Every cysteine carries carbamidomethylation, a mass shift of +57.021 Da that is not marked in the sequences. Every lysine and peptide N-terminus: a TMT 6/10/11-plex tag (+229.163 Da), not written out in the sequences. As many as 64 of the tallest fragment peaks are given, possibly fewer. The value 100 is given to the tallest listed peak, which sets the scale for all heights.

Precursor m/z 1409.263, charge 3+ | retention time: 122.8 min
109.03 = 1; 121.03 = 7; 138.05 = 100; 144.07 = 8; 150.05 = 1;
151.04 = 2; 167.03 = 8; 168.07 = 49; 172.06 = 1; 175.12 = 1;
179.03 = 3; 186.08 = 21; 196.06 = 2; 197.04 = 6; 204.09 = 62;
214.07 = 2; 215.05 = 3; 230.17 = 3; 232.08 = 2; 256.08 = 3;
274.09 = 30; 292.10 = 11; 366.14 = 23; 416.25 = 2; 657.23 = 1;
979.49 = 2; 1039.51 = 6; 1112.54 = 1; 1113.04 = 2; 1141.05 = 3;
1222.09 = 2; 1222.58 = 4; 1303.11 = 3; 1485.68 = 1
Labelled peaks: nothing assigned
Hits: unassigned
Neutral mass: 4224.767 Da

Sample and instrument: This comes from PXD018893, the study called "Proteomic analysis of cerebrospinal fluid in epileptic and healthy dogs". The material is from Canis lupus familiaris. Recorded for this sample: material: cerebrospinal fluid. The peptides result from digestion with trypsin. Source instrument: Q Exactive Plus.